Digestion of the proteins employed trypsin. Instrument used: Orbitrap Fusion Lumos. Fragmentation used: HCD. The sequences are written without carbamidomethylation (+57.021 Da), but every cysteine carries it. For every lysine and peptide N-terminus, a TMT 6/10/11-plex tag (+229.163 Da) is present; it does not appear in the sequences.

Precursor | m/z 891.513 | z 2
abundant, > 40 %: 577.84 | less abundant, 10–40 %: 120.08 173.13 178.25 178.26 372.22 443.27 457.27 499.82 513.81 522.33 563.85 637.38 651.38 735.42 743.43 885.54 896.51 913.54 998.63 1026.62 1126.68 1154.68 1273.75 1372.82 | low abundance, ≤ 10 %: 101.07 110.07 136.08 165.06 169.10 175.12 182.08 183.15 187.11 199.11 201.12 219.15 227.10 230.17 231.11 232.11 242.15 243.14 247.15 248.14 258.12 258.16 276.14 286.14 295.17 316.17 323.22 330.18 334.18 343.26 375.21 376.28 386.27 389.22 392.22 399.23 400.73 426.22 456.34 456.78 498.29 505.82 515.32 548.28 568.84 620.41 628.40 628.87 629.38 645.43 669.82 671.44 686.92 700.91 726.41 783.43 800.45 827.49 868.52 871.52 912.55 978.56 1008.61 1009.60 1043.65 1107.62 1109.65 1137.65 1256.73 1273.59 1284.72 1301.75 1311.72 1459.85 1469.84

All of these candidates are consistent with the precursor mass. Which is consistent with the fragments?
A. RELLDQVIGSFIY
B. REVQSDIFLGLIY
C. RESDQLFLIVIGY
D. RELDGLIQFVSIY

D, sequence RELDGLIQFVSIY. The b and y ion matches total 5 for A, 4 for B, 3 for C and 16 for D.

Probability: 0.99
Annotated peaks: imm Q 101.07 | imm F 120.08 | imm Y 136.08 | internal-VS-H2O 169.10 | internal-SI-CO 173.13 | y1 182.08 | internal-VS 187.11 | internal-SI 201.12 | internal-FV-CO 219.15 | intact tag 230.17 | internal-IQ 242.15 | internal-EL 243.14 | internal-FV 247.15 | internal-QF-CO 248.14 | internal-QF 276.14 | internal-LDG 286.14 | y2 295.17 | internal-FVS-H2O 316.17 | internal-FVS 334.18 | internal-QFV 375.21 | b1 386.27 | internal-IQF 389.22 | internal-LDGL 399.23 | b6++ 457.27 | b2-NH3 498.29 | b7++ 513.81 | b2 515.32 | b8-H2O++ 568.84 | b8++ 577.84 | b3 628.40 | b9++ 651.38 | b10++ 700.91 | b4-NH3 726.41 | b11-H2O++ 735.42 | b4 743.43 | b5-NH3 783.43 | b5 800.45 | a6 885.54 | b6-NH3 896.51 | b6 913.54 | a7 998.63 | b7-H2O 1008.61 | b7-NH3 1009.60 | b7 1026.62 | a8 1126.68 | b8-NH3 1137.65 | b8 1154.68 | a9 1273.75 | b9-NH3 1284.72 | b9 1301.75 | b11-H2O 1469.84